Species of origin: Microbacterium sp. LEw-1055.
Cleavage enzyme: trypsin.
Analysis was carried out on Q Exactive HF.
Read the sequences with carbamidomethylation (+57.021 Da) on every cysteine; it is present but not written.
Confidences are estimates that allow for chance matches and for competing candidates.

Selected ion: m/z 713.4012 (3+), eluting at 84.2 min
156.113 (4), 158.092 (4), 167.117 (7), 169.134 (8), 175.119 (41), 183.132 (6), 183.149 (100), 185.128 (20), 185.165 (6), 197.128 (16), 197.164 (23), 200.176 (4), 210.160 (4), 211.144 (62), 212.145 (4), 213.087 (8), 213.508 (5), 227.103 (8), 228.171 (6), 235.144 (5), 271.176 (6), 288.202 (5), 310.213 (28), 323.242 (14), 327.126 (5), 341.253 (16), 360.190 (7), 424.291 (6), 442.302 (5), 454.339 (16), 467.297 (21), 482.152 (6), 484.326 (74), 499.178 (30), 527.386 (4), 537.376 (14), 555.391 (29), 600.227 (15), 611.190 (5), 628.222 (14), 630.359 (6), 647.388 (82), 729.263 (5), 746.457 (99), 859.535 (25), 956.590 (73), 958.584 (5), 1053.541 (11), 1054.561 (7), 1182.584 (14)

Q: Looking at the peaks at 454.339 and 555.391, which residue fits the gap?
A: A residue mass of 101.048, that of threonine (T), matches the observed gap of 101.052.

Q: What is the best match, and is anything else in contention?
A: KVILTPDNGDEPIVYPVLR
Conf.: almost certain

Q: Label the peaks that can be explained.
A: 158.092 y1-NH3, 169.134 internal-PV-CO, 175.119 y1, 197.128 internal-PV, 200.176 a2, 210.160 b2-H2O, 211.144 b2-NH3, 212.145 b2-NH3 isotope, 213.087 internal-PD, 227.103 internal-EP, 228.171 b2, 271.176 y2-NH3, 288.202 y2, 310.213 internal-PIV, 323.242 b3-H2O, 341.253 b3, 360.190 internal-VYP, 454.339 b4, 467.297 y4-NH3, 484.326 y4, 499.178 internal-PDNGD, 537.376 b5-H2O, 555.391 b5, 628.222 internal-PDNGDE, 630.359 y5-NH3, 647.388 y5, 746.457 y6, 859.535 y7, 956.590 y8, 1053.541 b10, 1182.584 b11